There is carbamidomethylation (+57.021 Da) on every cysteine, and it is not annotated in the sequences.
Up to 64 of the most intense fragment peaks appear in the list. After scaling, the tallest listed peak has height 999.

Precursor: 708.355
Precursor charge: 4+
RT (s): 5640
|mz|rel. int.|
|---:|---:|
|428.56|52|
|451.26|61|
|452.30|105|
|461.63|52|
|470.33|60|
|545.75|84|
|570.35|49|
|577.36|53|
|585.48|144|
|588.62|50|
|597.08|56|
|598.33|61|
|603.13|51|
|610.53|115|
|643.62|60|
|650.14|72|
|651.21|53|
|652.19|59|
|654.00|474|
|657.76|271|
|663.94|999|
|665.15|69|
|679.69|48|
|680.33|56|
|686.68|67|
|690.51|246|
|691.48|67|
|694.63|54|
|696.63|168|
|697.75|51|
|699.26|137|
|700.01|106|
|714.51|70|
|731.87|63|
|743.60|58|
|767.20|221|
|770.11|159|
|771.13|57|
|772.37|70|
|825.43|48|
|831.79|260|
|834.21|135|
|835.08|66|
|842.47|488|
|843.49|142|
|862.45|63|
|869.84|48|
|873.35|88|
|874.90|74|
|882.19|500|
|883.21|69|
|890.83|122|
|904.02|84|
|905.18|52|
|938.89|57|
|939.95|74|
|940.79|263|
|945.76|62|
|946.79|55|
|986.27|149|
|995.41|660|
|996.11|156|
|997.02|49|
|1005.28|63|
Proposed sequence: AREIDEQPETELLSEYHSFKPVGR (very strong)
Modifications: none
Chemical formula: C124H192N34O42
Theoretical neutral mass: 2829.3933 Da
Matched intensity: 50%
Cleavages seen: 8 of 23
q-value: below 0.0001
From protein: DNA-directed RNA polymerase subunit omega (rpoZ, P66725)
Position in protein: 27-50
Protein's organism: Staphylococcus aureus
Neutral mass: 2829.391 Da
Fragment ions: 452.30 [b4-H2O]; 545.75 [y9++]; 585.48 [b10++ or b5]; 610.53 [y10++]; 654.00 [y11++]; 663.94 [y17+++]; 767.20 [y13++]; 831.79 [y14++]; 834.21 [b21+++]; 842.47 [b7]; 843.49 [b7 M+1]; 882.19 [y15++]; 995.41 [y17++]

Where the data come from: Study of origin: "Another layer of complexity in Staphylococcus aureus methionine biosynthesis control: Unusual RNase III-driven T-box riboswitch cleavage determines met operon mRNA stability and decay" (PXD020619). The sample analysed here came from Staphylococcus aureus subsp. aureus str. Newman. Protein cleavage by trypsin. The fragmentation method was CID. Low-resolution MS/MS; allow 0.5 m/z on fragment masses.